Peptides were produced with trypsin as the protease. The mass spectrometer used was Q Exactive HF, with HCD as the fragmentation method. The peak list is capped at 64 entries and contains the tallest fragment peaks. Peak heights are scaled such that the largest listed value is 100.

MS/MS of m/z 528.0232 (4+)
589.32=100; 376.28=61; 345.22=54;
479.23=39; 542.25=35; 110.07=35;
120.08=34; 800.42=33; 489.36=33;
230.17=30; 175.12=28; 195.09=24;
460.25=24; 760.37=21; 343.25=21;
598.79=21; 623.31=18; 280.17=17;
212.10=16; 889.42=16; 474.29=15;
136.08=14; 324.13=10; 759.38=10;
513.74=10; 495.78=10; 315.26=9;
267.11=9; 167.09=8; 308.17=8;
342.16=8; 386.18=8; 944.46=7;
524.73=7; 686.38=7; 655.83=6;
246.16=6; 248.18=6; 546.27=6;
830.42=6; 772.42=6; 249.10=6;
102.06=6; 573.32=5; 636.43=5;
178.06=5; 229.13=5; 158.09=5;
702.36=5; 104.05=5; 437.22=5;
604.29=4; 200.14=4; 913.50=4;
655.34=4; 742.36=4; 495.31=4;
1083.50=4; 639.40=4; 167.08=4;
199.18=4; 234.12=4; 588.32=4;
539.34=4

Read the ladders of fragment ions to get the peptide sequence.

For precursor m/z 528.0232 and charge 4+: neutral mass 2108.064 Da.

y ladder, starting at 19.018 for water plus a proton, read from the C-terminus:
y1 175.12: +156.10 = R
y2 246.16: +71.04 = A
y3 345.22: +99.06 = V
y4 460.25: +115.03 = tentatively D
y5 623.31: +163.06 = Y
y6 760.37: +137.06 = H
y7 889.42: +129.05 = E
y9 1083.50: +194.08 = a gap that fits G + H (order open)
Last y -> MH+ (whole peptide): 1025.57 = a gap of unknown composition

The b ions, taken from the N-terminus, build up from a proton (1.007):
b1 343.25: +342.24 = L/I with the terminal +229.16
b2 474.29: +131.04 = M
b3 589.32: +115.03 = D
b4 686.38: +97.06 = P
b5 800.42: +114.04 = N
b6 913.50: +113.08 = L/I

b 913.50 plus y 1083.50 differs from the neutral mass plus two protons by 113.08 = L/I

Partial sequence: (tmt)-LMDPNLL[194.08 Da]EHY[115.03 Da]VAR. L = Leu or Ile.

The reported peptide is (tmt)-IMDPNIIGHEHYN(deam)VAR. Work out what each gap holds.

GH weighs 194.080, for the gap of 194.08.
N(deam) weighs 115.027, for the gap of 115.03.
The whole peptide comes to 2108.068 Da, against 2108.064 measured.

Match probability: 0.99
Explained peaks:
| m/z | ion |
|---|---|
| 175.12 | y(1) |
| 246.16 | y(2) |
| 345.22 | y(3) |
| 460.25 | y(4) |
| 623.31 | y(5) |
| 760.37 | y(6) |
| 889.42 | y(7) |
| 513.74 | y(8) 2+ |
| 1083.50 | y(9) |
| 542.25 | y(9) 2+ |
| 598.79 | y(10) 2+ |
| 655.34 | y(11) 2+ |
| 343.25 | b(1) |
| 474.29 | b(2) |
| 589.32 | b(3) |
| 686.38 | b(4) |
| 800.42 | b(5) |
| 913.50 | b(6) |
| 158.09 | y(1)-NH3 |
| 229.13 | y(2)-NH3 |
| 315.26 | a(1) |
| 772.42 | a(5) |
| 167.09 | internal GH-CO |
| 195.09 | internal GH |
| 212.10 | internal PN |
| 249.10 | internal HE-H2O |
| 267.11 | internal HE |
| 308.17 | internal IGH |
| 324.13 | internal GHE |
| 437.22 | internal IGHE |
| 102.06 | immonium E |
| 104.05 | immonium M |
| 110.07 | immonium H |
| 136.08 | immonium Y |
| 230.17 | cleaved tag |
| 655.83 | y(11) 2+ 13C |